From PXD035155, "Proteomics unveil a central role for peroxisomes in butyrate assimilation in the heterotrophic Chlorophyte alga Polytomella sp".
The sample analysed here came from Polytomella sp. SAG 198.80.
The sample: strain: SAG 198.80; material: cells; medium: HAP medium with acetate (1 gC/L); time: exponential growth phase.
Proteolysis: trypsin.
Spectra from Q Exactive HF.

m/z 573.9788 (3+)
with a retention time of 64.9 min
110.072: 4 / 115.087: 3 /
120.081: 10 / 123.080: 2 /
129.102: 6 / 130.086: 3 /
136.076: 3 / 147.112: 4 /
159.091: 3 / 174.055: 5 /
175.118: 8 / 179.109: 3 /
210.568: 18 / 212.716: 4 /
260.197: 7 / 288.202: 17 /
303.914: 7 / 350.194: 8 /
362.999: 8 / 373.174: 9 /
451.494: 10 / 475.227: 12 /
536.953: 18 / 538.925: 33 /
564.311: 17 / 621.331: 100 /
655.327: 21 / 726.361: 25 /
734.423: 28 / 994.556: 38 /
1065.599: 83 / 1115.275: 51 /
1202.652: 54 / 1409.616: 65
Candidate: AADFIHAFLLGFEIR
Certainty: very strong, 99%
Mass error: +0.1 ppm
Share of listed intensity explained: 60%
Bonds covered: 8 of 14
From protein: K Homology domain-containing protein (PPAR00522_LOCUS13757, A0A7S0V6H5)
Protein positions: 103-117
Observed mass: 1718.915 Da
Peak labels: {"immonium H": 110.072, "a2": 115.087, "immonium F": 120.081, "y1": 175.118, "y2": 288.202, "y4": 564.311, "y5": 621.331, "b6": 655.327, "b7": 726.361, "y6": 734.423, "y8": 994.556, "y9": 1065.599, "y10": 1202.652}